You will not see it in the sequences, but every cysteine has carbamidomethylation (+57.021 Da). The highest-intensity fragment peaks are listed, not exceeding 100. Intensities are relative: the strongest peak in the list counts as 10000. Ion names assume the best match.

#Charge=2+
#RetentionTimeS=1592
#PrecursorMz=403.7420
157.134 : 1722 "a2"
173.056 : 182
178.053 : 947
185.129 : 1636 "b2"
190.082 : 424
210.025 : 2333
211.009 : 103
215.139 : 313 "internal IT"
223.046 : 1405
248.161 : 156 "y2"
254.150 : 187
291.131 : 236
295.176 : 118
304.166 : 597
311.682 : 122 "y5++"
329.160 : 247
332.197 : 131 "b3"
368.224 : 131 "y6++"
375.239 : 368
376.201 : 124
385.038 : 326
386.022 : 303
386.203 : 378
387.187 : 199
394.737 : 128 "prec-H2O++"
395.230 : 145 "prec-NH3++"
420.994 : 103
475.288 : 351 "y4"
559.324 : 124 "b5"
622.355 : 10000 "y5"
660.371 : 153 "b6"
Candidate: AIFNITK (0.95)
Modified residues: none | Elemental formula: C38H63N9O10 | Mass error: -0.4 ppm | Measured neutral mass: 805.469 Da | Order not fixed by the main ion series: N4-I5

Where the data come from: Organism: Staphylococcus aureus. The sample: strain: USA300 JE2; material: cells; medium: tryptic soy agar with 100 mM MgCl2; time: 24 h growth; extract: streptavidin enrichment of probe-labelled proteins. The protease here was trypsin. The spectra come from LTQ Orbitrap, and fragmentation was by CID.